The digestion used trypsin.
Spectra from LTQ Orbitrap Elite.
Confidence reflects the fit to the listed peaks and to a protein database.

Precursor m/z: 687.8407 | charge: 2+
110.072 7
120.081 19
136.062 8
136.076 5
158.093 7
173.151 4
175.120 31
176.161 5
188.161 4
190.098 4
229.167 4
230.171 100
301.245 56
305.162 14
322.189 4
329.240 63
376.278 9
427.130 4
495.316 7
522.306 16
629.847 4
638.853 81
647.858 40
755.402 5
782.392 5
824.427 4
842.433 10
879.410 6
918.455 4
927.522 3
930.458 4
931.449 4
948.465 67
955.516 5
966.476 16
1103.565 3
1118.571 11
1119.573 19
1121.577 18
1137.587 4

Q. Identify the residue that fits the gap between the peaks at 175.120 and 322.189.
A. For a gap of 147.069, the match is phenylalanine (F), with residue mass 147.068.

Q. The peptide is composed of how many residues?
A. Residues: 9.

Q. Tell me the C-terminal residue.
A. It is arginine (R).

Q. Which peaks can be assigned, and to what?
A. 120.08 is immonium F | 158.09 is y1-NH3 | 175.12 is y1 | 230.17 is intact tag | 301.25 is a1 | 305.16 is y2-NH3 | 322.19 is y2 | 329.24 is b1 | 495.32 is b3-H3PO4 | 522.31 is y4 | 638.85 is precursor-H3PO4^2+ | 755.40 is b5-H3PO4 | 782.39 is y6 | 842.43 is b6-H3PO4 | 948.47 is y8-H3PO4 | 955.52 is b7-H3PO4

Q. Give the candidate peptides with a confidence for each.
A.
#1 (tmt)-VPS(ph)MESLFR - secure, 99%